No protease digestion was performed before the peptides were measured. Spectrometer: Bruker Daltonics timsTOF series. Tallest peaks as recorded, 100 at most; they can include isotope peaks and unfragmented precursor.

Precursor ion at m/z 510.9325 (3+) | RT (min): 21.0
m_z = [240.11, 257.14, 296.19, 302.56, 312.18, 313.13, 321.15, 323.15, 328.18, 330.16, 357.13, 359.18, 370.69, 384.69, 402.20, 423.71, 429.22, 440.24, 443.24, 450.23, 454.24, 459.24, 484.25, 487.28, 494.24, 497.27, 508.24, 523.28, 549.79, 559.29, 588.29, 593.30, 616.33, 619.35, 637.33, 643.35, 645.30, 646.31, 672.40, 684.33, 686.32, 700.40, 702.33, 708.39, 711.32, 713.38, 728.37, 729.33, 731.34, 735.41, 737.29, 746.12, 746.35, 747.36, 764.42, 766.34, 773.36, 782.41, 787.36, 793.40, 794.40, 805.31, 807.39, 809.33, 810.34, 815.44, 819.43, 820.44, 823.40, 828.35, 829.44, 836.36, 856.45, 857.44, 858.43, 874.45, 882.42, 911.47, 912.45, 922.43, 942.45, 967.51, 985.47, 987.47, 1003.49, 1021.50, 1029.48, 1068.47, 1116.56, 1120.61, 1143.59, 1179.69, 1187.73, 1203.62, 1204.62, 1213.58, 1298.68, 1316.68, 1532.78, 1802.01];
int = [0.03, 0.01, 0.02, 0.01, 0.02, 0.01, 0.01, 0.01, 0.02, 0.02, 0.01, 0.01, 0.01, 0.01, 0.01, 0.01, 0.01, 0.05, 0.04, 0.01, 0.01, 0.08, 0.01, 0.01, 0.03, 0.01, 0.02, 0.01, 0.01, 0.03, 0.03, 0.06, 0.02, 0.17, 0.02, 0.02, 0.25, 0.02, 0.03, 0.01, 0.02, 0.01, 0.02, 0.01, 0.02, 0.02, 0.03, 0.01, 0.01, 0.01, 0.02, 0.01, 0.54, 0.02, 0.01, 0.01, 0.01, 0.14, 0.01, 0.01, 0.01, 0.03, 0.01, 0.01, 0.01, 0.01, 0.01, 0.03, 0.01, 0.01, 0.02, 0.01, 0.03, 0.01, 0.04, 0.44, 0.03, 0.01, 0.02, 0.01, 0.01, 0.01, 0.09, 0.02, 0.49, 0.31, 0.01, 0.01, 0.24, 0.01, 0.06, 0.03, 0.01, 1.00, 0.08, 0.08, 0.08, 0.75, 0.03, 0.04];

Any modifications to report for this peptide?
No modifications to list.

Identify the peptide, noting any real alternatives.
DVISIEKTGEHFR (confidence 99%)

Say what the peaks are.
323.15 y5++, 328.18 b3, 330.16 internal SIE, 359.18 internal EKT, 429.22 y7-NH3++, 443.24 internal ISIE, 459.24 y3, 549.79 y9-H2O++, 588.29 y4, 593.30 y10-H2O++, 645.30 y5, 646.31 y5 isotope, 708.39 y12++, 728.37 y6-H2O, 729.33 y6-NH3, 746.35 y6, 747.36 y6 isotope, 856.45 y7-H2O, 857.44 y7-NH3, 874.45 y7, 985.47 y8-H2O, 1003.49 y8, 1116.56 y9, 1203.62 y10, 1204.62 y10 isotope, 1298.68 y11-H2O, 1316.68 y11

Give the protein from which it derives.
Small ribosomal subunit protein eS4, Y isoform 1 (RPS4Y1, P22090), residues 88 to 100; number of other genes with the same peptide: 1.

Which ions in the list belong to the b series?
b3.

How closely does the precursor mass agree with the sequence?
-5.3 ppm, based on a calculated m/z of 510.9352.